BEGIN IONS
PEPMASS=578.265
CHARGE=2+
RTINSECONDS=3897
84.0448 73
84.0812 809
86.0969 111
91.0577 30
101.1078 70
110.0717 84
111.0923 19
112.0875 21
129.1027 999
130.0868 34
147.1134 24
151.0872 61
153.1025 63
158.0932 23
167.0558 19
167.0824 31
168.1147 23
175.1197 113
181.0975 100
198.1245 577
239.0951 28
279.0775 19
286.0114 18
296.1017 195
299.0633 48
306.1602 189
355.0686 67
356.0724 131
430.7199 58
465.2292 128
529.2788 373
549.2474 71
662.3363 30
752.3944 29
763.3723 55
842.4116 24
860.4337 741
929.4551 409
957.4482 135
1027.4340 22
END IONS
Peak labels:
y1: 175.12
y2: 306.16
y4: 549.25
y5: 662.34
y6: 763.37
y7: 860.43
y7++: 430.72
y8: 1027.43
b2: 296.10
y1-NH3: 158.09
y8-H3PO4: 929.46
y8-H3PO4++: 465.23
b2-H3PO4: 198.12
b2-NH3: 279.08
b4-NH3++: 239.10
b7-H3PO4: 752.39
a1: 101.11
prec-H3PO4++: 529.28
imm. E-H2O: 84.04
imm. K-NH3: 84.08
imm. L/I: 86.10
imm. R-NH3: 112.09
Candidates, best first:
1. KS[Phospho]PTLNEMR, probability 99%
Mods: phosphorylation on S2 | Formula: C44H79N14O18PS | Theoretical neutral mass: 1154.5155 Da | Explained intensity: 68% | Bonds covered: 7 of 8 | Protein match: ENTH domain-containing protein (epn-1, Q9BI71) | Location: 433-441 | Organism: Caenorhabditis elegans | Order not shown by the fragments: N6-E7

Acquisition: Source organism: Caenorhabditis elegans. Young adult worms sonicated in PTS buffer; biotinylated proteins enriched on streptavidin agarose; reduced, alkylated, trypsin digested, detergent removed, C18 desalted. The sample: material: whole animals, neuronal proteins labelled by TurboID; genotype: pan-neuronal pkc-1(A160E) gain of function; pan-neuronal TurboID; time: young adult; extract: streptavidin-enriched proteins, phosphopeptides. The protease used was trypsin. MS/MS on Q Exactive HF, fragmentation by HCD.